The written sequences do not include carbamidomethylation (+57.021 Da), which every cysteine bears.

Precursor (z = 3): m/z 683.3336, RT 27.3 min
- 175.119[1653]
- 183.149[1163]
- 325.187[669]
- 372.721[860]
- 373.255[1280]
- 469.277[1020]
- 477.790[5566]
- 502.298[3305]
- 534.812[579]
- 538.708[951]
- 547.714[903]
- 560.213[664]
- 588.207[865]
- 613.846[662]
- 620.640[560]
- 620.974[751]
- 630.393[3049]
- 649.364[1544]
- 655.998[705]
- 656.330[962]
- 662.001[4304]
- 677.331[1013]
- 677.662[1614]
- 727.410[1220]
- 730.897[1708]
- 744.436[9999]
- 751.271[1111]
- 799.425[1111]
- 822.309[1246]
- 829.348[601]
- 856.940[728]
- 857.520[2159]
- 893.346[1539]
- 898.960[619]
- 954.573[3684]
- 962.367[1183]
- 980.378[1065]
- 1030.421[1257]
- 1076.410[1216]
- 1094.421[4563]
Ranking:
1) STM[Oxidation]DHYAASNPLNKEVVR (prob. 99%)
PTMs: oxidation on M3
Molecular formula: C86H138N26O30S
Monoisotopic mass: 2046.9793 Da
Precursor error: -0.2 ppm
Intensity explained: 95%
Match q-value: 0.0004
Protein's organism: Escherichia coli
Residues the ladder does not order: S1-T2
Peak identities: {"175.119": "y1", "373.255": "y3", "502.298": "y4", "630.393": "y5", "744.436": "y6", "372.721": "y6^2", "857.520": "y7", "954.573": "y8", "477.790": "y8^2", "534.812": "y9^2", "613.846": "y11^2", "649.364": "y12^2", "730.897": "y13^2", "799.425": "y14^2", "856.940": "y15^2", "620.640": "y16^3", "588.207": "b5", "751.271": "b6", "822.309": "b7", "893.346": "b8", "980.378": "b9", "1094.421": "b10", "547.714": "b10^2", "727.410": "y6-NH3", "469.277": "y8-NH3^2", "829.348": "b8-CH4SO", "962.367": "b9-H2O", "1030.421": "b10-CH4SO", "1076.410": "b10-H2O", "538.708": "b10-H2O^2", "560.213": "a5", "662.001": "parent-CH4SO^3", "677.331": "parent-H2O^3", "677.662": "parent-NH3^3", "325.187": "int. NPL", "620.974": "y16^3+i"}

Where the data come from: Sample source (organism): Escherichia coli. Photo-leucine labelled E. coli UV-crosslinked in cells; membrane enrichment, SDS-PAGE in-gel trypsin digestion, SCX then SEC fractionation; C18 nanoLC on Orbitrap Fusion Lumos, DDA, decision-tree HCD, Orbitrap MS2. Sample conditions: run type: fraction series; strain: K12; material: cells; treatment: photo-leucine labelling and in-cell UV crosslinking; dose: 0.75 mM photo-leucine; time: 22 h growth; medium: M9 minimal medium with 0.2% glucose; extract: membrane fraction, crosslinked peptides enriched by SCX and SEC; fraction: SCX20_SEC10. The protein sample was treated with trypsin for digestion. The instrument used was Orbitrap Fusion Lumos.